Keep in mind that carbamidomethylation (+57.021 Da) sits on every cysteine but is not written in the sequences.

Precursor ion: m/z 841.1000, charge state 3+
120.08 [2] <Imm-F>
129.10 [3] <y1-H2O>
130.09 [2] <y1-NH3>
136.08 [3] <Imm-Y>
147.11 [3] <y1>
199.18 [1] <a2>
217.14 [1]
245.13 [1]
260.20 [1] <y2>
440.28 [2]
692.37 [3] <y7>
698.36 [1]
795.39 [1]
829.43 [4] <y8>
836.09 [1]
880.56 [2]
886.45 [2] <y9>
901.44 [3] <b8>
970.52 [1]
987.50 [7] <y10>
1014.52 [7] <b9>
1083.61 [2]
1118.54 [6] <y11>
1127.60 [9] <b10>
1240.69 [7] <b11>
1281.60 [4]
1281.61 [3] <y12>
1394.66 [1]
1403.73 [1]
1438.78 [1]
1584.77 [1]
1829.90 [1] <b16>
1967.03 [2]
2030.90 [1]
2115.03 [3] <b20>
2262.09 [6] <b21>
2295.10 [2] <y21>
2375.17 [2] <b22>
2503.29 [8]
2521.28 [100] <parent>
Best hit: LLSDDRSNILIYMTGHGGNGFLK
Assignment confidence: 99%
Modified residues: none
Chemical formula: C111H177N31O34S
Calculated monoisotopic mass: 2520.2795 Da
Precursor error: -0.5 ppm
Intensity explained: 84%
Cleavages seen: 13 of 22
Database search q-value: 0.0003
From protein: GPI-anchor transamidase (PIGK, Q92643)
Residues the ladder does not order: S3-N8, G17-G20

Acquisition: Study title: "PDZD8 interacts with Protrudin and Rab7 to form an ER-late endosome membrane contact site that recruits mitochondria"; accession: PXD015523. The sample derives from Homo sapiens. Recorded for this sample: strain: HCT116; material: cells; treatment: DSP crosslinking; extract: immunoprecipitation, on-bead tryptic digest. Digestion of the proteins employed trypsin. The instrument used was Q Exactive Plus. The peak lists were processed by MaxQuant, which moves fragments of known charge to their 1+ m/z.